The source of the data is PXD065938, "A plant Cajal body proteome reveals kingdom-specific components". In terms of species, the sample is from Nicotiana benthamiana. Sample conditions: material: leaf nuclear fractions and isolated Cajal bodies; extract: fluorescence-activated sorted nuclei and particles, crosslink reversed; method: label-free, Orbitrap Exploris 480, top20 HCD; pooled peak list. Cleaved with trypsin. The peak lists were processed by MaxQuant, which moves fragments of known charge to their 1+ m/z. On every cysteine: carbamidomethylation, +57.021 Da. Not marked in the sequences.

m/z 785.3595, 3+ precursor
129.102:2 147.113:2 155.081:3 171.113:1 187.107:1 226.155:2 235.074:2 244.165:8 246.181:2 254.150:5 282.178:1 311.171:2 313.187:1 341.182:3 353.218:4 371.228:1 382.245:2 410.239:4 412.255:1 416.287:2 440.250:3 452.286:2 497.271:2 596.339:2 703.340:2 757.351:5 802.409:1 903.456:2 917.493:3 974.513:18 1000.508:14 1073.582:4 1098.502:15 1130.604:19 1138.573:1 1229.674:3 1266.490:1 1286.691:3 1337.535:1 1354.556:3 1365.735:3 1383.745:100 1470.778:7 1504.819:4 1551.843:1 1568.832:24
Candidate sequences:
- M(ox)SNSDFKLDDNAPTVSWADPK [90%]
Modified residues: oxidation on M1 | Molecular formula: C101H152N26O37S | Calculated monoisotopic mass: 2353.0532 Da | Precursor mass error: +1.5 ppm | Backbone bonds with an ion: 7 of 20 | Residues the ladder does not order: M1-S2, N3-A12, S16-D19
Fragment ions:
| m/z | ion |
|---|---|
| 129.102 | y1-H2O |
| 147.113 | y1 |
| 226.155 | y2-H2O |
| 235.074 | b2 |
| 244.165 | y2 |
| 341.182 | y3-H2O |
| 703.340 | y6 |
| 802.409 | y7 |
| 903.456 | y8 |
| 1000.508 | y9 |
| 1266.490 | b11-NH3 |
| 1337.535 | b12-NH3 |
| 1354.556 | b12 |